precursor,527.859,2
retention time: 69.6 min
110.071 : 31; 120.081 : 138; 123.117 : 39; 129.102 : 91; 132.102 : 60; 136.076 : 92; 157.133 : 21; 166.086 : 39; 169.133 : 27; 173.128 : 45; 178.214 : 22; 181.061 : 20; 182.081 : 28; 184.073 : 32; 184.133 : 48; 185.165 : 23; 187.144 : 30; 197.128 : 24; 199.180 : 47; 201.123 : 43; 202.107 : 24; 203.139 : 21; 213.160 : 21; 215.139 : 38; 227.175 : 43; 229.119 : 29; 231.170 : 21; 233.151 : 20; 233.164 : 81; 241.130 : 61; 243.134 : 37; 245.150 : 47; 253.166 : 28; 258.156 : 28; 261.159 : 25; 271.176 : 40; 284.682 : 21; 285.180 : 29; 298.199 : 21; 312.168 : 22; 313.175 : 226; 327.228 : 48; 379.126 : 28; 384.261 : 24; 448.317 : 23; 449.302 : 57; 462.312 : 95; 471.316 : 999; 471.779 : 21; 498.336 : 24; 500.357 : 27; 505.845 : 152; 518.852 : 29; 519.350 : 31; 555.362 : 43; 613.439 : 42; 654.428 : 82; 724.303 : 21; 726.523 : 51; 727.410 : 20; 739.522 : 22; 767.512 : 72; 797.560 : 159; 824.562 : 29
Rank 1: TRALLVLRL
Certainty: near certain, 99%
PTMs: none
Chemical formula: C48H91N15O11
Calculated monoisotopic mass: 1053.7022 Da
Explained intensity: 23%
Cleavages seen: 7 of 8
From protein: Hydroxyproline dehydrogenase (PRODH2, Q9UF12)
Neutral mass: 1053.703 Da
Stretches of unproven order: T1-R2
Peak annotations: 132.102 [y1+]; 500.357 [y4+]; 613.439 [y5+]; 726.523 [y6+]; 797.560 [y7+]; 258.156 [b2+]; 555.362 [b5+]; 654.428 [b6+]; 767.512 [b7+]; 384.261 [b7++]; 462.312 [b8++]; 271.176 [y2-NH3+]; 241.130 [b2-NH3+]; 312.168 [b3-NH3+]; 739.522 [a7+]; 518.852 [precursor-H2O++]; 519.350 [precursor-NH3++]

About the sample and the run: Sample organism: Homo sapiens. Sample details: extract: HLA-I bound peptides (immunoprecipitation). Enzyme field: none; sample not digested. Spectra from Orbitrap Fusion Lumos, fragmentation method HCD.